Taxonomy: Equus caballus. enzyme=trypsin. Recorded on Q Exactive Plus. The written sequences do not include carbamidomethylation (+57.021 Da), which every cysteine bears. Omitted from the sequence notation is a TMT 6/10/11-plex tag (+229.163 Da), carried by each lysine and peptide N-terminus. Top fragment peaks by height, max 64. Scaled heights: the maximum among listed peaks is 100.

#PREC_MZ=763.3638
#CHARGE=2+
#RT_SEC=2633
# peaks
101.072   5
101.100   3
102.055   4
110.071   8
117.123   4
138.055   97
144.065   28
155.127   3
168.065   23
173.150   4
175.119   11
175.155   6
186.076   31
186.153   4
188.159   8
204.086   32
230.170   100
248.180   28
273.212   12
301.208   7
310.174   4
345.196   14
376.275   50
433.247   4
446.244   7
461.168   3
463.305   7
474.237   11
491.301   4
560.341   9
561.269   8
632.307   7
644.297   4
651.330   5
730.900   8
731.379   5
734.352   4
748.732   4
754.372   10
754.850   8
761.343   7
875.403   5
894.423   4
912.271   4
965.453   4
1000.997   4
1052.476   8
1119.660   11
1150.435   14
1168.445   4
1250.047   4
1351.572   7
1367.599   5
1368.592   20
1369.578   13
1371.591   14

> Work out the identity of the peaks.
y1 +K at 376.28 | y2 +D at 491.30 | y3 +C at 651.33 | y5 +EN at 894.42 | y6 +A at 965.45 | y7 +S at 1052.48 | b1 +D at 345.20 | b2 +E at 474.24 | b3 +S at 561.27 | b4 +A at 632.31 | b5 +E at 761.34 | a2 at 446.24 | p-NH3++ at 754.85 | imm(E) at 102.06 | whole tag at 230.17

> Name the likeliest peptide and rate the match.
DESAENCDK, probability 99%

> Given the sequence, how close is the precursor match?
The calculated m/z comes out at 763.3639, for an error of -0.1 ppm.

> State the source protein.
Albumin (ALB, P35747), residues 80 to 88; number of other genes with the same peptide: 1.

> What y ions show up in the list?
y1, y2, y3, y5, y6 and y7.

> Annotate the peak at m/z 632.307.
The identity of the m/z 632.307 peak is b4: the first 4 residues (DESA), charge 1+.